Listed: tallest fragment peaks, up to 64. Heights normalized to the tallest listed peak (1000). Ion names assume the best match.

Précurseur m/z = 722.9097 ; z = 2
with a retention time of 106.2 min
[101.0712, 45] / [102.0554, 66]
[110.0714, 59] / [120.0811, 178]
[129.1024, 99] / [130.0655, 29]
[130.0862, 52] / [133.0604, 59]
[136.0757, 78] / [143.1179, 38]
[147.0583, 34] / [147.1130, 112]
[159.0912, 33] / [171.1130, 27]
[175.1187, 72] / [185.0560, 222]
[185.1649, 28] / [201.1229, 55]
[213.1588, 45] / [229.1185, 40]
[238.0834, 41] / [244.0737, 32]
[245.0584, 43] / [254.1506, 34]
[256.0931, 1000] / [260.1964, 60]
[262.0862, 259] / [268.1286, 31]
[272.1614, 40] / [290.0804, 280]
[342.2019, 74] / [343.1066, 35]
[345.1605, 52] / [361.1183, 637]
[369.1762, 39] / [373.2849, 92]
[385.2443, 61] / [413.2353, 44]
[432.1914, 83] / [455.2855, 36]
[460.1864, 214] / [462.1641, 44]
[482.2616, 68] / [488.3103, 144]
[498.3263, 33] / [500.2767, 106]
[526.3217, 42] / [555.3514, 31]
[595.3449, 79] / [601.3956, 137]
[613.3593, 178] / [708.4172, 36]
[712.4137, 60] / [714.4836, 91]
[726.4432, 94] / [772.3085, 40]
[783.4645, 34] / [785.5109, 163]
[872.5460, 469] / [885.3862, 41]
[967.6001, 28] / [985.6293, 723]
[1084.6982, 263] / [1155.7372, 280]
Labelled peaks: nothing assigned
Sequences that fit: no peptide assigned
Measured neutral mass: 1443.805 Da

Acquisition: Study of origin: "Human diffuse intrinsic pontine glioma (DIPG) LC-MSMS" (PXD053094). Sample source (organism): Homo sapiens. Conditions of this sample: material: anti-Flag immunoprecipitate from whole-cell lysate; extract: Flag affinity pull-down, SDS-PAGE gel bands. Protease used: trypsin. Instrument used: Q Exactive HF. Fragmentation used: HCD.